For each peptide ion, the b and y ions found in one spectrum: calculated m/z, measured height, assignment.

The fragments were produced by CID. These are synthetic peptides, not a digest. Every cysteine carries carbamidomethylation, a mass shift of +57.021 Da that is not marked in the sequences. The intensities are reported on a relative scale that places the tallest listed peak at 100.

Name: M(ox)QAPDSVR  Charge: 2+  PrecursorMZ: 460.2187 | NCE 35
175.119 2 y_1
274.187 1 y_2
276.101 27 b_2
287.153 3 y_5^2
322.672 1 y_6^2
347.138 46 b_3
361.219 10 y_3
386.701 1 y_7^2
476.246 2 y_4
559.218 3 b_5
573.299 100 y_5
644.336 54 y_6
646.250 1 b_6
745.319 1 b_7
772.395 2 y_7

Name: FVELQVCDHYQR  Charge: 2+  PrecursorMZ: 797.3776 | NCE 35
247.144 3 b_2
303.178 4 y_2
376.187 10 b_3
466.241 10 y_3
489.217 5 y_7^2
489.271 5 b_4
553.246 4 y_8^2
603.300 100 y_4
609.788 15 y_9^2
617.329 9 b_5
646.292 3 b_10^2
674.309 46 y_10^2
710.322 4 b_11^2
716.398 13 b_6
718.327 16 y_5
723.843 13 y_11^2
876.428 7 b_7
878.357 49 y_6
977.426 43 y_7
991.455 7 b_8
1105.484 29 y_8
1128.514 10 b_9
1218.568 12 y_9
1291.578 7 b_10
1347.611 10 y_10
1419.636 7 b_11
1446.679 9 y_11

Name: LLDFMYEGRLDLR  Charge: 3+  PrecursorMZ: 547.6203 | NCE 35
175.119 1 y_1
202.119 1 y_3^2
227.175 7 b_2
288.203 7 y_2
336.711 1 y_5^2
342.202 3 b_3
365.222 1 y_6^2
403.230 1 y_3
429.743 1 y_7^2
489.271 2 b_4
511.275 6 y_8^2
516.314 2 y_4
563.273 1 b_9^2
576.795 7 y_9^2
619.816 1 b_10^2
620.311 1 b_5
650.329 11 y_10^2
672.415 1 y_5
677.329 5 b_11^2
707.843 100 y_11^2
764.385 10 y_12^2
783.375 1 b_6
858.479 1 y_7
912.417 1 b_7
969.439 1 b_8
1021.543 1 y_8
1125.540 1 b_9

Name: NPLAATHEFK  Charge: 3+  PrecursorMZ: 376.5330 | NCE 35
147.113 12 y_1
212.103 12 b_2
212.116 12 y_3^2
294.181 15 y_2
325.187 11 b_3
331.169 21 y_5^2
353.188 8 b_7^2
396.224 3 b_4
402.206 91 y_7^2
417.709 10 b_8^2
423.224 5 y_3
458.748 60 y_8^2
467.261 4 b_5
491.243 15 b_9^2
507.274 100 y_9^2
560.283 4 y_4
568.309 3 b_6
661.330 1 y_5
705.368 1 b_7
732.367 2 y_6
803.405 1 y_7
834.410 1 b_8
916.489 1 y_8

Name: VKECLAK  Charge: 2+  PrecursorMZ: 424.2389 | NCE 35
147.113 7 y_1
218.150 3 y_2
228.171 12 b_2
246.136 5 y_4^2
259.126 1 b_4^2
310.657 1 y_5^2
331.234 25 y_3
351.186 1 b_6^2
357.213 7 b_3
374.705 53 y_6^2
491.265 11 y_4
517.244 2 b_4
620.307 100 y_5
630.328 4 b_5
701.365 12 b_6
748.402 12 y_6

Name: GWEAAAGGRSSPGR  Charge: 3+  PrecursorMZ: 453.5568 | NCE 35
165.100 1 y_3^2
175.119 1 y_1
232.140 1 y_2
244.108 24 b_2
252.132 1 y_5^2
329.193 2 y_3
330.183 1 y_6^2
358.694 2 y_7^2
373.151 6 b_3
387.204 10 y_8^2
416.225 1 y_4
422.723 9 y_9^2
428.707 4 b_9^2
444.188 5 b_4
458.241 1 y_10^2
472.223 1 b_10^2
493.760 28 y_11^2
503.257 2 y_5
515.225 4 b_5
515.739 4 b_11^2
558.281 100 y_12^2
564.265 1 b_12^2
586.262 4 b_6
643.283 1 b_7
700.305 1 b_8
773.401 1 y_8
856.406 1 b_9
943.438 1 b_10
1030.470 1 b_11

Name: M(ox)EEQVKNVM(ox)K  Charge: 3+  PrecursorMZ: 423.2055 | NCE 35
147.113 8 y_1
147.578 8 y_2^2
197.112 2 y_3^2
254.133 5 y_4^2
277.085 8 b_2
294.148 12 y_2
318.181 33 y_5^2
367.715 14 y_6^2
381.179 30 b_6^2
393.217 16 y_3
406.128 21 b_3
431.744 23 y_7^2
438.200 2 b_7^2
487.734 32 b_8^2
496.266 100 y_8^2
507.260 39 y_4
560.787 84 y_9^2
561.252 84 b_9^2
633.255 6 b_5
635.354 6 y_5
734.423 1 y_6
761.350 1 b_6
875.393 1 b_7
974.461 1 b_8

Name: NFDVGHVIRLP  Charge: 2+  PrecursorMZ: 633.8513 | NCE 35
229.155 1 y_2
262.119 22 b_2
367.737 6 y_6^2
377.146 22 b_3
385.185 17 b_7^2
385.256 17 y_3
396.248 8 y_7^2
445.782 15 y_8^2
476.214 9 b_4
498.340 42 y_4
503.296 22 y_9^2
519.778 65 b_9^2
533.235 5 b_5
576.320 100 b_10^2
597.408 20 y_5
670.294 9 b_6
734.467 17 y_6
769.363 19 b_7
791.489 52 y_7
882.447 17 b_8
890.557 14 y_8
1005.584 14 y_9
1038.548 9 b_9
1151.632 5 b_10
1152.652 1 y_10

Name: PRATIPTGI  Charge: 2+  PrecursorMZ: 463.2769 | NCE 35
132.102 1 y_1
189.123 9 y_2
254.161 1 b_2
270.169 1 b_5^2
290.171 3 y_3
318.695 4 b_6^2
325.198 1 b_3
369.219 21 b_7^2
387.224 84 y_4
397.730 22 b_8^2
414.751 1 y_8^2
426.246 2 b_4
500.308 2 y_5
539.330 100 b_5
601.356 1 y_6
636.383 3 b_6
672.393 1 y_7
737.430 22 b_7
794.452 11 b_8
828.494 1 y_8